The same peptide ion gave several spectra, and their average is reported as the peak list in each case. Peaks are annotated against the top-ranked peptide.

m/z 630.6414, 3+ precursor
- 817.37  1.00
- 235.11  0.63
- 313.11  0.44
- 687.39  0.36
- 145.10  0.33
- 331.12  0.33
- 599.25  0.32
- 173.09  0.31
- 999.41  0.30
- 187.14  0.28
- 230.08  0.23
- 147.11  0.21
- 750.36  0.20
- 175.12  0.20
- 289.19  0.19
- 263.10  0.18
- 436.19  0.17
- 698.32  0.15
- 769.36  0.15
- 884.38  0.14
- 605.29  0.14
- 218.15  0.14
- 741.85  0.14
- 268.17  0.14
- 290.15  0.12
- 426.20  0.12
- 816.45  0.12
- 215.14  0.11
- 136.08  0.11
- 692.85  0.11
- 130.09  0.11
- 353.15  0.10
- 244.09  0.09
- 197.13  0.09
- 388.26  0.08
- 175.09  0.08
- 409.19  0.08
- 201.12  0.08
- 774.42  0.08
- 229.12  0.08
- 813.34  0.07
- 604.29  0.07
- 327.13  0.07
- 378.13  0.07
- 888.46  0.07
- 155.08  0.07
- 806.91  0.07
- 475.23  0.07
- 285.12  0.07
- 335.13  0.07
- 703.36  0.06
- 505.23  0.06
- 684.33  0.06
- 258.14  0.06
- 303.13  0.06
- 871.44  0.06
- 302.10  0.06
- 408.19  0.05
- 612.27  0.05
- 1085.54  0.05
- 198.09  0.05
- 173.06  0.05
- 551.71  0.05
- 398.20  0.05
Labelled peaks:
130.09 → y1-NH3+
145.10 → y3++
147.11 → y1+
155.08 → b2-H2O+
173.09 → b2+
201.12 → y2-NH3+
218.15 → y2+
268.17 → b3-H2O+
289.19 → y3+
388.26 → y4+
687.39 → y7+
774.42 → y8+
871.44 → y9-NH3+
888.46 → y9+
What it could be:
#1 ATIDGLENM[Carbamidomethyl]NSPAMVAAK: 0.80

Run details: Sample: Escherichia coli. Peptides were fragmented with HCD.